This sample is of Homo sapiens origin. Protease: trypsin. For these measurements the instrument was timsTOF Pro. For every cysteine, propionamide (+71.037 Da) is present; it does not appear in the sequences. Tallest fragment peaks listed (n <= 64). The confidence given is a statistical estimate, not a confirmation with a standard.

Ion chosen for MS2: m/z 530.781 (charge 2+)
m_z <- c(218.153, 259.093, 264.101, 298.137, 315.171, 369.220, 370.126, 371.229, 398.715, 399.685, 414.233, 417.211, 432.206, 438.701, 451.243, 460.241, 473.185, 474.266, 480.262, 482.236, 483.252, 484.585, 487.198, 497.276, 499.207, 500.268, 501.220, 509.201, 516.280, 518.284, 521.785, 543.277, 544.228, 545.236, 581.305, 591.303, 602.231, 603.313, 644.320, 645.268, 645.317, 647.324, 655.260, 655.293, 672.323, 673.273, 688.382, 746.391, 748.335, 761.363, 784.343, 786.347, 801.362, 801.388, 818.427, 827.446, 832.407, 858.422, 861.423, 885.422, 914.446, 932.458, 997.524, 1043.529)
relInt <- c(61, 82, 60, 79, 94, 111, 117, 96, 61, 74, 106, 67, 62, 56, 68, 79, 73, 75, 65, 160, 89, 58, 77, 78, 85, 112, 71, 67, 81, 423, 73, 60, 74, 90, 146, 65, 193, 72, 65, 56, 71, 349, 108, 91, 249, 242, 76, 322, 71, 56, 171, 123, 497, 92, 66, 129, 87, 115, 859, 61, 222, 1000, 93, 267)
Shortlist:
#1 KADVEEEIK: 99%
Modifications: none | Calculated mass: 1059.5448 Da | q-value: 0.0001 | Protein's organism: Homo sapiens | Precursor neutral mass: 1059.547 Da | Order not fixed by the main ion series: none
Peak assignments:
- 259.093: internal EE
- 298.137: b(3)-17
- 315.171: b(3)
- 371.229: y(3)-18
- 414.233: b(4)
- 473.185: internal DVEE
- 500.268: y(4)-18
- 501.220: internal EEEI
- 518.284: y(4)
- 543.277: b(5)
- 644.320: a(6)
- 647.324: y(5)
- 655.293: b(6)-17
- 672.323: b(6)
- 746.391: y(6)
- 784.343: b(7)-17
- 801.362: b(7)
- 861.423: y(7)
- 914.446: b(8)
- 932.458: y(8)